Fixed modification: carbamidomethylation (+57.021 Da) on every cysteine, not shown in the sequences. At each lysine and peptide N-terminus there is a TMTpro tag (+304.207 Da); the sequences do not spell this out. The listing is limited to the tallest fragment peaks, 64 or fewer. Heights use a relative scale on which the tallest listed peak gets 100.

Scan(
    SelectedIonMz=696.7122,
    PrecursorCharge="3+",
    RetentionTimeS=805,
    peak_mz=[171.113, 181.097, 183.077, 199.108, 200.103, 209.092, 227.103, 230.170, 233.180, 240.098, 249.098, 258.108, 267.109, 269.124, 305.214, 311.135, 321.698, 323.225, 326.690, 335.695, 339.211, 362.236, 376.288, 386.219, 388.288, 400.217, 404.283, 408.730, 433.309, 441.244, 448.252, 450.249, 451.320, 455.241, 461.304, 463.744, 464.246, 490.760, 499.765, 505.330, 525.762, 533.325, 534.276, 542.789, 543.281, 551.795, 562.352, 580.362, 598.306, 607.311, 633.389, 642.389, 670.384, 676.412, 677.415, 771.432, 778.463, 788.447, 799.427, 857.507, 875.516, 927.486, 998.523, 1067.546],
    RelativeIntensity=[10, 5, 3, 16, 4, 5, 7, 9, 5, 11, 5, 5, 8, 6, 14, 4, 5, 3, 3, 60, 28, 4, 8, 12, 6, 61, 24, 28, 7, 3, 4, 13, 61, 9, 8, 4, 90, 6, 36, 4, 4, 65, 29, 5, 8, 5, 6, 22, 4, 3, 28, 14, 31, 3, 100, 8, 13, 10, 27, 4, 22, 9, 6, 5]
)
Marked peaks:
171.113  internal-PT-CO
181.097  internal-PT-H2O
199.108  internal-PT
200.103  internal-QA
209.092  internal-PE-H2O
227.103  internal-PE
240.098  internal-EQ-H2O
249.098  internal-EH-H2O
258.108  internal-EQ
267.109  internal-EH
305.214  cleaved tag
326.690  b3-H2O^2
335.695  b3^2
339.211  y3^2
376.288  a1
400.217  b4^2
404.283  b1
433.309  y1-H2O
451.320  y1
455.241  b5-H2O^2
464.246  b5^2
490.760  b6-H2O^2
499.765  b6^2
505.330  a2
533.325  b2
534.276  b7-H2O^2
543.281  b7^2
562.352  y2-H2O
580.362  y2
598.306  b8-H2O^2
607.311  b8^2
642.389  a3
670.384  b3
677.415  y3
771.432  a4
778.463  y4
799.427  b4
857.507  y5-H2O
875.516  y5
927.486  b5
998.523  b6
1067.546  b7-H2O
Putative peptide: VEHEQASQPTPEK - firm
Formula: C78[13C]14H148N20[15N]4O30
Calculated monoisotopic mass: 2087.1144 Da
Precursor mass error: +0.2 ppm
Bonds covered: 12 of 12
Taxon: Rattus norvegicus
Stretches of unproven order: none

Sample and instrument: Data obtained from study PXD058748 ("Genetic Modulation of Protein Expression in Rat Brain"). Organism of origin: Rattus norvegicus. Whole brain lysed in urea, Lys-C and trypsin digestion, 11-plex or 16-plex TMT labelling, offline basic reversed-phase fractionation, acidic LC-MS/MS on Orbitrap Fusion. The proteins were cleaved with trypsin. Instrument: Orbitrap Fusion, HCD.